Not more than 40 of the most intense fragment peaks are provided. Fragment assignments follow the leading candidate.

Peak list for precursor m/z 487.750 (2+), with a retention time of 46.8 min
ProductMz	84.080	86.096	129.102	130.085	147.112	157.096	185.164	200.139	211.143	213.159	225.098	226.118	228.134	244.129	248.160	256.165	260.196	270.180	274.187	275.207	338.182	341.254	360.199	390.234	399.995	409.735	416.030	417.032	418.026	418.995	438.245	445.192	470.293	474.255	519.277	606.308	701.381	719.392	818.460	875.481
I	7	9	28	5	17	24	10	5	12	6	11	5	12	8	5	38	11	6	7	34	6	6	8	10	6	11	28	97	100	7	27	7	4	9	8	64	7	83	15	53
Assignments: 84.08 (K-NH3 immonium), 86.10 (L/I immonium), 129.10 (y1-H2O), 130.09 (y1-NH3), 147.11 (y1), 225.10 (b2), 248.16 (y2), 338.18 (b3), 474.26 (y4)
Match: SHLYPETK
Conf.: 90%
Intensity explained: 12%
Likely also present: VGVLSEDKK (2+), giving 157.10 (b2), 256.17 (b3), 275.21 (y2), 390.23 (y3), 519.28 (y4), 606.31 (y5), 719.39 (y6), 818.46 (y7), 875.48 (y8)

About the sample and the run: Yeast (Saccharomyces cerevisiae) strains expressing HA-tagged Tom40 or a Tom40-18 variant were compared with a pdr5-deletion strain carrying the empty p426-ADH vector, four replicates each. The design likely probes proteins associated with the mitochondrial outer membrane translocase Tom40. Sample details: organism: Saccharomyces cerevisiae. The proteins had been digested by trypsin. The data were collected using HCD fragmentation.